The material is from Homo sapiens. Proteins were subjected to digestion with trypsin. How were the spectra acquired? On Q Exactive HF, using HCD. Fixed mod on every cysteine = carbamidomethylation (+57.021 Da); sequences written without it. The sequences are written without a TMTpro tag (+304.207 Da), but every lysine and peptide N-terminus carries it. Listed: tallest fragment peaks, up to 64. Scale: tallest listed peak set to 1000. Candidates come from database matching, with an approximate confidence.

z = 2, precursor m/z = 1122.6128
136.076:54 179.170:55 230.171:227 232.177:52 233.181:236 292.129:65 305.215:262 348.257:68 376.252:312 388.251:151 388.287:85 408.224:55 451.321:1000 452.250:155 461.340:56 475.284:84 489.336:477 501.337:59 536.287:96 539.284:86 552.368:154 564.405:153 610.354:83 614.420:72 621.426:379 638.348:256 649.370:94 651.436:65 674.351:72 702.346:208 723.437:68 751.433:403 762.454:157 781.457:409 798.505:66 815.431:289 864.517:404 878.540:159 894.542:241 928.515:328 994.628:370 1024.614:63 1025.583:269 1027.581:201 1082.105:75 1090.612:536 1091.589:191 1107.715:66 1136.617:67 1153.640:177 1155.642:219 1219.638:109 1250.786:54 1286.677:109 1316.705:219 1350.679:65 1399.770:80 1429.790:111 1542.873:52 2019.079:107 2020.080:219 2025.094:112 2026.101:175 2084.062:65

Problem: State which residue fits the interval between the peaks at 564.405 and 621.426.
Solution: The match is glycine (G): gap 57.021, residue mass 57.021.

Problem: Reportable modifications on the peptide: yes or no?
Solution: Yes, namely oxidation on M1.

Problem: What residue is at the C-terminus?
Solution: K = lysine.

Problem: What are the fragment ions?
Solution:
451.32,y1 +K
564.41,y2 +I
621.43,y3 +G
781.46,y4 +C
894.54,y5 +L
1025.58,y6 +M
1153.64,y7 +Q
1316.71,y8 +Y
1429.79,y9 +L
1542.87,y10 +L
452.25,b1 +M(ox)
539.28,b2 +S
702.35,b3 +Y
815.43,b4 +L
928.52,b5 +L
1091.59,b6 +Y
1219.64,b7 +Q
1350.68,b8 +M
1136.62,y7-NH3
475.28,b2-CH4SO
638.35,b3-CH4SO
751.43,b4-CH4SO
864.52,b5-CH4SO
1027.58,b6-CH4SO
1155.64,b7-CH4SO
1286.68,b8-CH4SO
1399.77,b9-CH4SO
674.35,a3
1090.61,prec-CH4SO++
292.13,internal-YQ
136.08,immonium Y
305.22,cleaved tag

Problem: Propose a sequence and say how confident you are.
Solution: M(ox)SYLLYQMLCGIK - near certain